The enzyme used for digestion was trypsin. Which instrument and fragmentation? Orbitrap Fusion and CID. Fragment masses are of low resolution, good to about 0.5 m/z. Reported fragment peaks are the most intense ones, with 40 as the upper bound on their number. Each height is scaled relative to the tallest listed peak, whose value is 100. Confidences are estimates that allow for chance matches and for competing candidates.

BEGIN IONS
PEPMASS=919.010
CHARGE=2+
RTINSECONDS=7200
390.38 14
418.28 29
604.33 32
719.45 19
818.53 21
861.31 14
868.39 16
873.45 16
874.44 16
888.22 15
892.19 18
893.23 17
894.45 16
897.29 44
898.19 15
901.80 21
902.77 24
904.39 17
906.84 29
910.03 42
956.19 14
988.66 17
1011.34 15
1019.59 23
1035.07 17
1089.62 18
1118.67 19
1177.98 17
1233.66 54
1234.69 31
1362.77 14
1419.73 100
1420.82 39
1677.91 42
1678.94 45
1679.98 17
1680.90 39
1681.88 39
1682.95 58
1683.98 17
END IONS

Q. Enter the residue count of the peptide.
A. It contains 15 residues.

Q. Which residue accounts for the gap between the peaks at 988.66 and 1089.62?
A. Taking the difference yields 100.96, in agreement with threonine (T), residue mass 101.05.

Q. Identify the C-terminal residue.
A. It is arginine (R).

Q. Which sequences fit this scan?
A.
1. (+304.21)-IGEGSTGIVC(+57.02)IATVR: 0.99

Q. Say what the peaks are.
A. 390.38 = a(1), 418.28 = b(1), 604.33 = b(3), 719.45 = y(6), 818.53 = y(7), 910.03 = parent-18^2+, 988.66 = y(9), 1019.59 = b(8), 1089.62 = y(10), 1118.67 = b(9), 1233.66 = y(12), 1234.69 = y(12) 13C, 1362.77 = y(13), 1419.73 = y(14), 1420.82 = y(14) 13C

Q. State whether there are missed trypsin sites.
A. The peptide contains none.